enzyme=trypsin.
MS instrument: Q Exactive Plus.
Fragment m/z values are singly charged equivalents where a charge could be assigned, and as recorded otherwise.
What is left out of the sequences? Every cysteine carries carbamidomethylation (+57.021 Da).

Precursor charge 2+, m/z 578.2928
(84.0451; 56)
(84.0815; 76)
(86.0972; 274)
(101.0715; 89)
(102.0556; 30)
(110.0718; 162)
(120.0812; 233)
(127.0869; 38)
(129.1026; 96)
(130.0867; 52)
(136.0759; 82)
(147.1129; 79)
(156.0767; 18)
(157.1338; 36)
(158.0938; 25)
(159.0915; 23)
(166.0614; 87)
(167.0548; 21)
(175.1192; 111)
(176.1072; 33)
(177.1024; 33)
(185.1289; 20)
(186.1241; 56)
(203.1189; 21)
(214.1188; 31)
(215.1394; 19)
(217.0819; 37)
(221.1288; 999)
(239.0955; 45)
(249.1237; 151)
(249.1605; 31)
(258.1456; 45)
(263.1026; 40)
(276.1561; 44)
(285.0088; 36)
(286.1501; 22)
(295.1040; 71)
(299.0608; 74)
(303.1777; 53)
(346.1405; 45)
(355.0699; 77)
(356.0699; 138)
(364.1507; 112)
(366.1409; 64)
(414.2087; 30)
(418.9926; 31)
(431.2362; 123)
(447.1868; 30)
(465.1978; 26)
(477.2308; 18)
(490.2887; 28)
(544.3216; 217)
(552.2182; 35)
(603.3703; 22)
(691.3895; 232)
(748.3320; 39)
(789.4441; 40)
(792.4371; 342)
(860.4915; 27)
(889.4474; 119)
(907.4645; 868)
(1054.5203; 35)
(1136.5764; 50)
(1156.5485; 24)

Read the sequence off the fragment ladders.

Since the precursor at m/z 578.2928 has charge 2+, its neutral mass is 1154.571 Da.

y ladder as read from the C-terminus, with water plus a proton (19.018) as the base:
y1 175.1192: +156.1014 = R
y2 303.1777: +128.0585 = Q
y3 431.2362: +128.0585 = Q
y4 544.3216: +113.0854 = L/I
y5 691.3895: +147.0679 = F
y6 792.4371: +101.0476 = T
y7 907.4645: +115.0274 = D
End of the y ladder to MH+: 248.11 = a gap consistent with F + T

b series from the N-terminal end, starting value H+ (1.007):
b2 249.1237: +248.1164 = a gap consistent with F + T
b3 364.1507: +115.0270 = D
b4 465.1978: +101.0471 = T

These steps get as far as {248.1164}DTFLQQR, leaving the gaps open. Mass does not tell L from I, so L stands for either.

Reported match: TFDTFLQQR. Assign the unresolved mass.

248.1164 = TF (calculated 248.116)
Calculated mass 1154.572 Da; observed 1154.571 Da.

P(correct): 99%
What each peak is: 84.0451 [Imm-Q-17] | 86.0972 [Imm-L/I] | 101.0715 [Imm-Q] | 120.0812 [Imm-F] | 158.0938 [y1-17] | 175.1192 [y1] | 217.0819 [DT internal] | 221.1288 [a2] | 249.1237 [b2] | 263.1026 [FD internal] | 286.1501 [y2-17] | 303.1777 [y2] | 346.1405 [b3-18] | 364.1507 [b3] | 414.2087 [y3-17] | 431.2362 [y3] | 447.1868 [b4-18] | 465.1978 [b4] | 544.3216 [y4] | 691.3895 [y5] | 792.4371 [y6] | 889.4474 [y7-18] | 907.4645 [y7]